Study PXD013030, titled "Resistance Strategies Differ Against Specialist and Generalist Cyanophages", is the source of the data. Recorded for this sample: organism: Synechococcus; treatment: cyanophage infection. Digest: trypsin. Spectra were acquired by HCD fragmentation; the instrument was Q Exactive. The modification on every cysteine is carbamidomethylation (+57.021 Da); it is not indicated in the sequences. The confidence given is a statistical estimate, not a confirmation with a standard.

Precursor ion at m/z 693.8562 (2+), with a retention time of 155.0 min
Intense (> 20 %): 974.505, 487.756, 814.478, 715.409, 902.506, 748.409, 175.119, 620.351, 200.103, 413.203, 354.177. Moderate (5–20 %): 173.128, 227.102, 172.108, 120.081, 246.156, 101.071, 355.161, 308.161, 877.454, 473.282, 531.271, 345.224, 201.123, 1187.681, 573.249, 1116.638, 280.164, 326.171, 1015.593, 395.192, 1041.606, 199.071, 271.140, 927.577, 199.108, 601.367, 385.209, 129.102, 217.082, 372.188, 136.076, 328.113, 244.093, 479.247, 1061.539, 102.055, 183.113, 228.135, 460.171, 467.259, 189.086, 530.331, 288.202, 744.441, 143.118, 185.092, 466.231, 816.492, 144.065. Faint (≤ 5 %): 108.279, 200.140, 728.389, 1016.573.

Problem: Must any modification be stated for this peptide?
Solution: Yes, it has cyclisation to pyroglutamate on the N-terminus.

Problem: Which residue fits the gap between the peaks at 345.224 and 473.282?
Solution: The spacing comes out at 128.058. That corresponds to glutamine (Q), residue mass 128.059.

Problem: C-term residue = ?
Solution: R, arginine.

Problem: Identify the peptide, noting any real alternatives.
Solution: (-17.03)-QTLSPEQFQVAR (99%)

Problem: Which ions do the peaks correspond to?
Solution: 101.071 (imm(Q)); 102.055 (imm(E)); 120.081 (imm(F)); 173.128 (int LS-CO); 175.119 (y1); 183.113 (int LS-H2O); 185.092 (a2); 199.108 (int PE-CO); 200.140 (int QV-CO); 201.123 (int LS); 227.102 (int PE); 228.135 (int QV); 246.156 (y2); 308.161 (b3-H2O); 326.171 (b3); 345.224 (y3); 355.161 (int PEQ); 385.209 (a4); 395.192 (b4-H2O); 413.203 (b4); 473.282 (y4); 479.247 (y8-NH3++); 487.756 (y8++); 531.271 (y9++); 620.351 (y5); 748.409 (y6); 877.454 (y7); 974.505 (y8); 1061.539 (y9)

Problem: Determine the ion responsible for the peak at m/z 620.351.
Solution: Peak m/z 620.351 -> y5: the last 5 residues (FQVAR), charge 1+.

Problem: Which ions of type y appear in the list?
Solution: y1, y2, y3, y4, y5, y6, y7, y8 and y9.

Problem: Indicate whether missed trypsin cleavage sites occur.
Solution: Count: 0.

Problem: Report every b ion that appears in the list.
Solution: b3 and b4.